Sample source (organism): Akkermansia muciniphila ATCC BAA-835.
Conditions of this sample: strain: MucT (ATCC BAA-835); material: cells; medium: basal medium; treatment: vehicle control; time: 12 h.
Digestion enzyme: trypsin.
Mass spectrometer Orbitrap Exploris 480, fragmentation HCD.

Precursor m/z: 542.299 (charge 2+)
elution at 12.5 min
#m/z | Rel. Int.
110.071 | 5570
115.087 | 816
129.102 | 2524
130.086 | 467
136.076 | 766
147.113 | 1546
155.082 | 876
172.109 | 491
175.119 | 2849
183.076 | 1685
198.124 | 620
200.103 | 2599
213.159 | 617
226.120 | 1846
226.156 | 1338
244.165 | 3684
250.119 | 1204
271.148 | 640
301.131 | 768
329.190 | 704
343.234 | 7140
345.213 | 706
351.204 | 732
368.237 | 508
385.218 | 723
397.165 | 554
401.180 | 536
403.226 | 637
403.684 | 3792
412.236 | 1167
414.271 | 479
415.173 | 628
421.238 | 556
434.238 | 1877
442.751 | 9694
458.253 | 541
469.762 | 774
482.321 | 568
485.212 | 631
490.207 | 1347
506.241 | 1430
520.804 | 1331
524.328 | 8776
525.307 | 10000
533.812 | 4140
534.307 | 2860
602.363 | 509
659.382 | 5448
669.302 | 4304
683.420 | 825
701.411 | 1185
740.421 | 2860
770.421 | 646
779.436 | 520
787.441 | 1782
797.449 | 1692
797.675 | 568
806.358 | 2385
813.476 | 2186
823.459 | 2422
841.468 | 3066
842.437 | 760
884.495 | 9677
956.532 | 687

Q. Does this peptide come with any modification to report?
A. Modifications to report: none.

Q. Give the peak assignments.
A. 172.11 a2, 175.12 y1, 183.08 b2-17, 200.10 b2, 385.22 y8-18^2+, 434.24 y9-17^2+, 442.75 y9^2+, 602.36 y6, 659.38 y7, 770.42 y8-17, 787.44 y8, 884.50 y9

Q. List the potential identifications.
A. AQPQGGGVTLR - near certain, 99%
Another precursor seems to contribute: NYHYCVER [z=2] - 403.23 y3, 415.17 b3, 506.24 y4, 669.30 y5, 806.36 y6